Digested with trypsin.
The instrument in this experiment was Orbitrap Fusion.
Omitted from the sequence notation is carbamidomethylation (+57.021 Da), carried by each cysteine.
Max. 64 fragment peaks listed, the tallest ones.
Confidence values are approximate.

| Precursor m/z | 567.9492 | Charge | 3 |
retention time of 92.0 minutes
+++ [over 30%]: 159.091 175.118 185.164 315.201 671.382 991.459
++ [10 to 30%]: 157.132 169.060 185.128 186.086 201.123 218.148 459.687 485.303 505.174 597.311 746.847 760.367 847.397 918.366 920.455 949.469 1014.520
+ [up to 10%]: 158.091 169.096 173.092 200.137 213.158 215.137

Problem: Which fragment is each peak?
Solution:
  158.091 a2
  159.091 imm W
  169.060 b2-NH3
  169.096 int. PA
  186.086 b2
  200.137 y2-H2O
  201.123 y2-NH3
  218.148 y2
  315.201 y3
  459.687 b8^2+
  485.303 y5
  505.174 int. DHHD
  671.382 y6
  918.366 b8
  1014.520 y9

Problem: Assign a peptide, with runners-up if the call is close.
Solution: ANIDHHDDIWGLPAK (high)

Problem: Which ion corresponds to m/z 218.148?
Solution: The peak at m/z 218.148 comes from y2, that is, the last 2 residues (AK), charge 1+.